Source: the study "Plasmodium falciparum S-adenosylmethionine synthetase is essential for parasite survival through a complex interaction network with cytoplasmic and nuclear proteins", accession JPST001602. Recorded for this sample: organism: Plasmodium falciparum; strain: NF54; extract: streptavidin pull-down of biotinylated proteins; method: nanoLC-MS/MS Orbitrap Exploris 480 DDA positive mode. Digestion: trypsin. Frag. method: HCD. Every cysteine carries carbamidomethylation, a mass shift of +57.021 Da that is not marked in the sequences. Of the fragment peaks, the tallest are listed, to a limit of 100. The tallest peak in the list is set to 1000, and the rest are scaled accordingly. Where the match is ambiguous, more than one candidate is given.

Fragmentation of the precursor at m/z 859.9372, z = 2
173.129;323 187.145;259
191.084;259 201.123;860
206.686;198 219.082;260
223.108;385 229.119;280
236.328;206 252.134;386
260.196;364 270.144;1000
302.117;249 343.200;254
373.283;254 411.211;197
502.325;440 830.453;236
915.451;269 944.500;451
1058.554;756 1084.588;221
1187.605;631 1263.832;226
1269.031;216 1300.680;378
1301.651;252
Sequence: VTSMLENNDNVEIIK
Confidence in the match: almost certain, 99%
Mods: none
Theoretical neutral mass: 1717.8557 Da
Mass error: +2.4 ppm
Intensity explained: 66%
Precursor neutral mass: 1717.860 Da
Stretches of unproven order: V1-T2, S3-M4, D9-V11, I14-K15
Annotation: 270.144 is b3-H2O, 201.123 is b2, 1058.554 is y9, 1187.605 is y10, 944.500 is y8, 502.325 is y4, 1300.680 is y11, 260.196 is y2, 173.129 is a2, 229.119 is VE internal, 219.082 is SM internal, 191.084 is SM-CO internal, 373.283 is y3, 830.453 is y7